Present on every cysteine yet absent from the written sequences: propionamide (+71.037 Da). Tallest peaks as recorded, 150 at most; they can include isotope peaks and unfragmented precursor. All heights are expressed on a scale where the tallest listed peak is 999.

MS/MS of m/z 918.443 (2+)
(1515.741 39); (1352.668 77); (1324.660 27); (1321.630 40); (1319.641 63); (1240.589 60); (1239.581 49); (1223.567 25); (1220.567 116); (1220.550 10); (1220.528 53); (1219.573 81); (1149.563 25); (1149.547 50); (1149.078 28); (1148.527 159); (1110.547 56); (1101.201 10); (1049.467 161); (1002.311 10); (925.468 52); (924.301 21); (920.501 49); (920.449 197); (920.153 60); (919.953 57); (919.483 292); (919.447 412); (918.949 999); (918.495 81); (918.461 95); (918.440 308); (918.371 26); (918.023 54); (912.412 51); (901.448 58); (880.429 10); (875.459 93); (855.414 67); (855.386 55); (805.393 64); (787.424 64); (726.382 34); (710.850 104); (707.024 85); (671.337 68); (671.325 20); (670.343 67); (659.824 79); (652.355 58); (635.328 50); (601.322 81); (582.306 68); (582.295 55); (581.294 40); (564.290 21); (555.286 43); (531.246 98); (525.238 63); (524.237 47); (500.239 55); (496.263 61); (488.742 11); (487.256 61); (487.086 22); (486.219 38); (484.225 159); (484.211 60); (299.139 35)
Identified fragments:
484.23	y3 +YCK
855.39	y6 +EEI
912.41	y7 +G
1049.47	y8 +H
525.24	y8^2
1148.53	y9 +V
1219.57	y10 +A
659.82	y11^2 +V
787.42	b8
1110.55	b11 +HGE
1239.58	b12 +E
1352.67	b13 +I
1515.74	b14 +Y
500.24	b5-18
670.34	b7-18
918.44	parent^2
1220.57	y10 13C
1240.59	b12 13C
Peptide candidates:
#1 LDSTTVAVHGEEIYCK - confident, 99%
Modified residues: only the fixed ones | Intensity explained: 29% | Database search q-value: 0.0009 | From protein: Cysteine and glycine-rich protein 1 (CSRP1, P21291) | Organism: Homo sapiens | Measured neutral mass: 1834.871 Da | Cleavage: one end was not made by the enzyme | Order not fixed by the main ion series: L1-T5, C15-K16

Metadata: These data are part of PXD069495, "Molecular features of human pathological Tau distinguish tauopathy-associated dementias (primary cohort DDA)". Origin (species): Homo sapiens. Sample details: material: cerebral cortex; clinical group: chronic traumatic encephalopathy; extract: sarkosyl-insoluble fraction. The digest was prepared with trypsin. The mass spectrometer used for acquisition was timsTOF Pro.